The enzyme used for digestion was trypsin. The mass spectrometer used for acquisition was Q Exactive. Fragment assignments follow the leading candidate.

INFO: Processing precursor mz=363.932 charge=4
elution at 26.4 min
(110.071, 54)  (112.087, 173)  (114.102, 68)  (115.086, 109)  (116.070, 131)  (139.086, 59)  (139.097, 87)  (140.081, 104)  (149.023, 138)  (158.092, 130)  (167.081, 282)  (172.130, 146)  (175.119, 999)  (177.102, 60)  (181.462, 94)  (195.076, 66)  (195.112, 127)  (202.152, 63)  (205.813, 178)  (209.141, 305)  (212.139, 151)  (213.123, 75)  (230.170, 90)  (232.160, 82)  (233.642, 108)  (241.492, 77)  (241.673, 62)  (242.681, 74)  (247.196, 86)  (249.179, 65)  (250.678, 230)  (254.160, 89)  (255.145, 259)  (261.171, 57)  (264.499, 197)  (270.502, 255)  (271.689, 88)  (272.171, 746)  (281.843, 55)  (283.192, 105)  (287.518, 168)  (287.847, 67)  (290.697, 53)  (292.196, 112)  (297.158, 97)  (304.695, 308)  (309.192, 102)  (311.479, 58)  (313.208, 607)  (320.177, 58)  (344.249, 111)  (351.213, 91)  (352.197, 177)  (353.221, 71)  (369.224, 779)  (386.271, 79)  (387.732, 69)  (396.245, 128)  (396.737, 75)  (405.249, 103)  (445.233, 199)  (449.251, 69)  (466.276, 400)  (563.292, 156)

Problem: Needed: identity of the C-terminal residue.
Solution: Arginine (R).

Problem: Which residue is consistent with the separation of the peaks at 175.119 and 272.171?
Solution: The gap comes to 97.052. The residue that fits is proline (P), residue mass 97.053.

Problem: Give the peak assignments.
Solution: 175.119 y1; 272.171 y2; 369.224 y3; 466.276 y4; 233.642 y4++; 386.271 b1; 271.689 b2++; 181.462 b2+++; 158.092 y1-NH3; 254.160 y2-H2O; 255.145 y2-NH3; 351.213 y3-H2O; 352.197 y3-NH3; 449.251 y4-NH3; 313.208 b3-H3PO4++; 445.233 b5-H3PO4++; 195.112 internal PP; 112.087 immonium R-NH3; 230.170 whole tag

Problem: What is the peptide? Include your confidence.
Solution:
* [+229.1629]-RRT[+79.9663]PS[+79.9663]PPPR 99%

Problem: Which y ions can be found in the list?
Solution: y1, y2, y3 and y4.